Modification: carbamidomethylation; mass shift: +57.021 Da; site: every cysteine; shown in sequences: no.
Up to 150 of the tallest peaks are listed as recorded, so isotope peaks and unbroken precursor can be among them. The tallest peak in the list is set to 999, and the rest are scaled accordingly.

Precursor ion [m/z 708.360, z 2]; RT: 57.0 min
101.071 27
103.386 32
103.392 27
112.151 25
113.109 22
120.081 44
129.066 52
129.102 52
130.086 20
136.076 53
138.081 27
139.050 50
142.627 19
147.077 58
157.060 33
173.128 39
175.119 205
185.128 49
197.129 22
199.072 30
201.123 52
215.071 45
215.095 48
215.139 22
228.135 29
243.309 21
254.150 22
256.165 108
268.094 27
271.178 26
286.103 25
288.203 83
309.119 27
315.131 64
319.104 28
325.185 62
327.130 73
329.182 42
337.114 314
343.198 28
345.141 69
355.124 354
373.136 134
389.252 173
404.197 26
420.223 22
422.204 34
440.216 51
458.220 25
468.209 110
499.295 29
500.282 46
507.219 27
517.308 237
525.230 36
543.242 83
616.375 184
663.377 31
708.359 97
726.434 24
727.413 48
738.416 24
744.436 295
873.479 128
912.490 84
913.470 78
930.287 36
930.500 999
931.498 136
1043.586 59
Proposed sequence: [Gln->pyro-Glu]-QSSSLGEQVQTLR
Certainty: 0.99
Mods: cyclisation to pyroglutamate on the N-terminus; Calculated mass: 1414.7052 Da; Share of listed intensity explained: 73%; Bond coverage: 11 of 12; Protein's organism: Mus musculus
Peak assignments: y8 930.500; b4-H2O 355.124; y6 744.436; y4 517.308; y1 175.119; y5 616.375; y3 389.252; y8 M+1 931.498; b4 373.136; y7 873.479; b5-H2O 468.209; precursor++ 708.359; y8-H2O 912.490; y2 288.203; b6 543.242; y8-NH3 913.470; a4 345.141; internal GEQ 315.131; internal QTL-H2O 325.185; y9 1043.586; internal SL 201.123; y6-NH3 727.413; y4-NH3 500.282; internal VQT 329.182; internal SL-CO 173.128; b6-H2O 525.230; b2 199.072; internal QV 228.135; y4-H2O 499.295; internal QTL 343.198; imm Q 101.071; b3-H2O 268.094; y2-NH3 271.178; b3 286.103; internal TL-H2O 197.129; internal TL 215.139

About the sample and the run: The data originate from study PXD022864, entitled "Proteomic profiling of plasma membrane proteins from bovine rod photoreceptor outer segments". The study's record names Bos taurus and Mus musculus. The sample: material: retina serial section; section number: 4. Enzyme: trypsin. MS instrument: Q Exactive HF | fragmentation: HCD.